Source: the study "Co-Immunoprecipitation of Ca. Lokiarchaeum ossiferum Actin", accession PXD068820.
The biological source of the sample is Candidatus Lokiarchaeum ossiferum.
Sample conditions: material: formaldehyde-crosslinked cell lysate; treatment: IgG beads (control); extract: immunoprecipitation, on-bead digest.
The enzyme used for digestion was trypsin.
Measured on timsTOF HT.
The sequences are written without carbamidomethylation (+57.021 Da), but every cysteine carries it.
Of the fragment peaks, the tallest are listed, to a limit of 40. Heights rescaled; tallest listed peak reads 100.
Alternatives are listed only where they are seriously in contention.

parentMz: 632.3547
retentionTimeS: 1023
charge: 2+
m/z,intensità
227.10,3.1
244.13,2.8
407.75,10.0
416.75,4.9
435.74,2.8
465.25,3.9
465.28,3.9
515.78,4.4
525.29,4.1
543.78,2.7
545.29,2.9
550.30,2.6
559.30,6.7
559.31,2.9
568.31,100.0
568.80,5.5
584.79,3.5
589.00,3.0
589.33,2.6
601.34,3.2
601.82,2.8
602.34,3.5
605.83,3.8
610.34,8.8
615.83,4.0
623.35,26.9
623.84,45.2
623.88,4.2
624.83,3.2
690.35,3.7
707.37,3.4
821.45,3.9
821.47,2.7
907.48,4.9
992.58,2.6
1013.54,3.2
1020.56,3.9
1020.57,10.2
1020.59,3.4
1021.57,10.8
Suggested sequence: SRISITRDTSK, probability 99%
Chemical formula: C51H94N18O19
Matched intensity: 39%
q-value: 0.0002
Residues whose order the peaks leave open: S1-R2, S4-I5, T6-R7, D8-T9
What each peak is:
707.37  y6
907.48  y8
1020.57  y9
407.75  b7²⁺
515.78  b9²⁺
559.30  b10²⁺
1013.54  b9-NH3
550.30  b10-H2O²⁺
623.35  precursor-H2O²⁺
623.84  precursor-NH3²⁺
1021.57  y9 iso1